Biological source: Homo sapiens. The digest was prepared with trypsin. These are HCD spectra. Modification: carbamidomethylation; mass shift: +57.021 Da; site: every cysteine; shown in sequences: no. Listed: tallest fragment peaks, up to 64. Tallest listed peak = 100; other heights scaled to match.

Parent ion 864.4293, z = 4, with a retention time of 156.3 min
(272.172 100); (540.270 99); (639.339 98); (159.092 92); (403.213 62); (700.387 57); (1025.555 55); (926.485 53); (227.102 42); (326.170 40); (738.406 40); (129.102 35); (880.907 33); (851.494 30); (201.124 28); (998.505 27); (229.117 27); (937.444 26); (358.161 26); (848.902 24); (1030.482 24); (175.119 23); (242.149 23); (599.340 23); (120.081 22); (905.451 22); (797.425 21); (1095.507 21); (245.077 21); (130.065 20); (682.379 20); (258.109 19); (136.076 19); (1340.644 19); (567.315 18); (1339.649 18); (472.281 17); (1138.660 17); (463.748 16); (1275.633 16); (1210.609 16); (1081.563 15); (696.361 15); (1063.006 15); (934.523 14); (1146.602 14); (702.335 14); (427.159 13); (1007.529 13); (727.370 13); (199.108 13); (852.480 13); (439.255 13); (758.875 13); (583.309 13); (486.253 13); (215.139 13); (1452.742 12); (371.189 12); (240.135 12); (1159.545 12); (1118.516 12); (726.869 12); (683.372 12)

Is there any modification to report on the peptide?
Yep: oxidation on M20 and oxidation on M21.

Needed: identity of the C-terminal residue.
That is arginine (R).

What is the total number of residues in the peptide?
28 residues.

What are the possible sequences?
* VEKELTPEVLQEWLDELEEM(+15.99)M(+15.99)LVVHMPR, secure

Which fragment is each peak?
[(175.119, "y1"), (272.172, "y2"), (403.213, "y3"), (540.270, "y4"), (639.339, "y5"), (738.406, "y6"), (851.494, "y7"), (702.335, "y11++"), (758.875, "y12++"), (880.907, "y14++"), (937.444, "y15++"), (1030.482, "y16++"), (229.117, "b2"), (486.253, "b4"), (599.340, "b5"), (700.387, "b6"), (926.485, "b8"), (463.748, "b8++"), (1025.555, "b9"), (1081.563, "y9-CH4SO"), (1210.609, "y10-CH4SO"), (1339.649, "y11-CH4SO"), (1452.742, "y12-CH4SO"), (726.869, "y12-CH4SO++"), (848.902, "y14-CH4SO++"), (905.451, "y15-CH4SO++"), (682.379, "b6-H2O"), (683.372, "b6-NH3"), (1007.529, "b9-H2O"), (201.124, "a2"), (199.108, "internal TP"), (215.139, "internal LT"), (227.102, "internal PE"), (242.149, "internal LQ"), (245.077, "internal DE"), (258.109, "internal QE"), (326.170, "internal PEV"), (358.161, "internal LDE"), (439.255, "internal PEVL"), (567.315, "internal PEVLQ"), (696.361, "internal PEVLQE"), (159.092, "immonium W"), (727.370, "y12-CH4SO++ iso1"), (1340.644, "y11-CH4SO iso1")]

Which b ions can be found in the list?
b2, b4, b5, b6, b8 and b9.